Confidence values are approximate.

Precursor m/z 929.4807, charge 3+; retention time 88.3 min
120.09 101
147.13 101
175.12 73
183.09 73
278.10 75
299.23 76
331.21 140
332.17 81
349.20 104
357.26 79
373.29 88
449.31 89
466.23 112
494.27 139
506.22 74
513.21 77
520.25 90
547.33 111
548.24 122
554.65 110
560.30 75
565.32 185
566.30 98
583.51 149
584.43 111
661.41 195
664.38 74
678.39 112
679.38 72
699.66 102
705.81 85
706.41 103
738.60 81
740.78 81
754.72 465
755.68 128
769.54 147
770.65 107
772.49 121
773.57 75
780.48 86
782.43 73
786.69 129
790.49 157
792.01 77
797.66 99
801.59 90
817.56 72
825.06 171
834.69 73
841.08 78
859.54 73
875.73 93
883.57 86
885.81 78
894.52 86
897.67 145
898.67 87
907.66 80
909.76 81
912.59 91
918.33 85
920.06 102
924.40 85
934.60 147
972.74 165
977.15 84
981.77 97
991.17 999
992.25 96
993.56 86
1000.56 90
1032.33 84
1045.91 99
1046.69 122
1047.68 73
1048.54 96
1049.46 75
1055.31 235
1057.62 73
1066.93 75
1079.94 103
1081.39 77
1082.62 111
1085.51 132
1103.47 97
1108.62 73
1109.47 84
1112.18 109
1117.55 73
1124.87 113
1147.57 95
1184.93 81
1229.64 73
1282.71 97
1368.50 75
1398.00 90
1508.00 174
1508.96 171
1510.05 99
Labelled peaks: y1 (147.13); b3 (331.21); y3 (373.29); a4 (466.23); b4 (494.27); b5-H2O (547.33); b5-NH3 (548.24); b5 (565.32); y5 (583.51); b6 (678.39); y13²⁺ (754.72); y6 (769.54); y7 (897.67); y7 isotope (898.67); y18-H2O²⁺ (981.77); b9-H2O or b19-H2O²⁺ (1000.56); y19²⁺ (1055.31); y13 (1508.00); y13 isotope (1508.96)
Interpretation: TDNYAIEPNSSSPPIDTSKWPLLLK
Match confidence: 0.99
Not ruled out: nothing close
Formula: C126H196N30O41
Monoisotopic mass: 2785.4174 Da
Precursor mass error: +1.0 ppm
Explained intensity: 25%
Source protein: rRNA pseudouridine synthase (TGME49_214210, A0A125YRK1)
Location: 25-49
Protein's organism: Toxoplasma gondii
Measured neutral mass: 2785.420 Da

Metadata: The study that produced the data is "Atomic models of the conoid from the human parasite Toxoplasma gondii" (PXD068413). The origin of the sample is Toxoplasma gondii. The proteins had been digested by trypsin. The mass spectrometer was Orbitrap Eclipse. Fragment m/z values are accurate only to about 0.5.